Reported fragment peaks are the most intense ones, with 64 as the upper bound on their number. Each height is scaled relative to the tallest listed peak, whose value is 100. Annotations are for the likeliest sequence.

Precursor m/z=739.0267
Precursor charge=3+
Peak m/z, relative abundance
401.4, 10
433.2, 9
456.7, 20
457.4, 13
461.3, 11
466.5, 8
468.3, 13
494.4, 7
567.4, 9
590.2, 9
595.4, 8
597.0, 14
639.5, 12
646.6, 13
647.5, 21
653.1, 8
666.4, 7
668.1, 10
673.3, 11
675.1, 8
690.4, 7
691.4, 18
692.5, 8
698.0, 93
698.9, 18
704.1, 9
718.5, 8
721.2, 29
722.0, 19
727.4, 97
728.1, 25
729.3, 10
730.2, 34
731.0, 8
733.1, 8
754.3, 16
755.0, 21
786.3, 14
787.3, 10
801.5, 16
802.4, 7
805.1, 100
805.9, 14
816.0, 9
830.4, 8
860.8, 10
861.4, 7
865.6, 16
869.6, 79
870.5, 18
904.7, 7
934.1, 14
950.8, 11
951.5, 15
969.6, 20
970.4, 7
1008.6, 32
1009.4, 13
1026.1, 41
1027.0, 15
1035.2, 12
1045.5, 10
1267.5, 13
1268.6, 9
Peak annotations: 468.3 y4 | 567.4 y5 +V | 801.5 y7 +PH | 401.4 y7²⁺ | 1045.5 y9 +DE | 597.0 y10²⁺ +F | 647.5 y11²⁺ +T | 698.0 y12²⁺ +T | 754.3 y13²⁺ +I | 805.1 y14²⁺ +T | 869.6 y15²⁺ +E | 950.8 y16²⁺ +Y | 1008.6 y17²⁺ +D | 590.2 b5-NH3 | 1267.5 b11-H2O | 816.0 b14-H2O²⁺ | 865.6 b15-H2O²⁺ | 934.1 b16-H2O²⁺ | 969.6 b17-H2O²⁺ | 1026.1 b18-H2O²⁺ | 1035.2 b18²⁺ or y18-H2O²⁺ | 733.1 prec-H2O³⁺ | 802.4 y7+i | 1268.6 b11-H2O+i
Leading candidate: QADYETITTFDEPHVHAIK, probability 0.99
Modified residues: none | Elemental formula: C99H147N25O33 | Backbone bonds with an ion: 12 of 18 | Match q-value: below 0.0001 | Protein match: Guanine nucleotide-binding protein subunit alpha (CGI_10011708, K1QAV0) | Location: 109-127 | Precursor neutral mass: 2214.058 Da | Order not shown by the fragments: Q1-A2, D11-E12, P13-H14, H16-K19

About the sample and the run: Source organism: Magallana gigas. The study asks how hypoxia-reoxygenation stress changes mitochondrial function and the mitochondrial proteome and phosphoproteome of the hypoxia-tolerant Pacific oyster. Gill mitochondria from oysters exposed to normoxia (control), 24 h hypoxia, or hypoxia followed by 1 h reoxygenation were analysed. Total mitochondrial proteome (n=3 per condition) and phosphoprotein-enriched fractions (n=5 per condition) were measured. The sample: material: gill mitochondria; extract: phosphoprotein-enriched mitochondrial proteins. Cleavage enzyme: trypsin. MS2 resolution: low (0.5 m/z tolerance).